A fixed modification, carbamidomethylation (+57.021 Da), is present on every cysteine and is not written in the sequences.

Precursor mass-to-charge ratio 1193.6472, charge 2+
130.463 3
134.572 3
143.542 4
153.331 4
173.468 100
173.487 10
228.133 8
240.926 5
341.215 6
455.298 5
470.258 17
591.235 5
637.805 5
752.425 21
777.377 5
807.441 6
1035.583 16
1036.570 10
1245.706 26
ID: NLLEIGGTEDVPLPSVPSNPLPK [0.90]
Formula: C107H176N26O35 | Calculated mass: 2385.2791 Da | Precursor mass error: +0.3 ppm | Backbone bonds with an ion: 6 of 22 | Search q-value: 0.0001 | Neutral mass: 2385.280 Da | Order taken from the database: N1-L2, I5-V11, P12-L13, P14-V16, P17-K23
Assigned peaks: 752.425 is y7, 1035.583 is y10 +PSV, 1245.706 is y12 +PL, 228.133 is b2 +NL, 341.215 is b3 +L, 470.258 is b4 +E

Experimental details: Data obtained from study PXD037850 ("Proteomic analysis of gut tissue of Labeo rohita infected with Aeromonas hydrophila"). This sample is of Labeo rohita origin. Conditions of this sample: material: intestine tissue; treatment: vehicle (PBS injection); time: 48 hours post infection. Digested with trypsin. Fragmentation by HCD; spectra measured on Orbitrap Fusion.